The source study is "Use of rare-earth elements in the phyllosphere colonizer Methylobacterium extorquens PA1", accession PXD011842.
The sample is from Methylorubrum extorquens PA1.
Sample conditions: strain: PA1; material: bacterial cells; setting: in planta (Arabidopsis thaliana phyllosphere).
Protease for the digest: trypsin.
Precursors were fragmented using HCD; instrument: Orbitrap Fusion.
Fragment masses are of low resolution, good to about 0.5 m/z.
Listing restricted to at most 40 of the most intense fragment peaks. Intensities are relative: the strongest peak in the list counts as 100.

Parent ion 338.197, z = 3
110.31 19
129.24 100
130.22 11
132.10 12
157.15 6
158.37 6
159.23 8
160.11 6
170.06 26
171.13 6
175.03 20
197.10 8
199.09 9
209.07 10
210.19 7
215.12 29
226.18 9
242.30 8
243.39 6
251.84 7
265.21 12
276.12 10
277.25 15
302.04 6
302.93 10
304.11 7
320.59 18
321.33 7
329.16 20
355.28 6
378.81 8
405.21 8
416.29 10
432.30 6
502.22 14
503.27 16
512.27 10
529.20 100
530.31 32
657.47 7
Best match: IELKPQER - 0.99
PTMs: none
Molecular formula: C44H77N13O14
Share of listed intensity explained: 39%
Backbone bonds with an ion: 5 of 7
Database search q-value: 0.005
Neutral mass: 1011.569 Da
Ion assignments: 157.15 is y1-H2O; 175.03 is y1; 215.12 is a2; 265.21 is y4^2; 329.16 is y5^2; 355.28 is b6^2; 432.30 is y3; 512.27 is y4-NH3; 529.20 is y4; 530.31 is y4 iso1; 657.47 is y5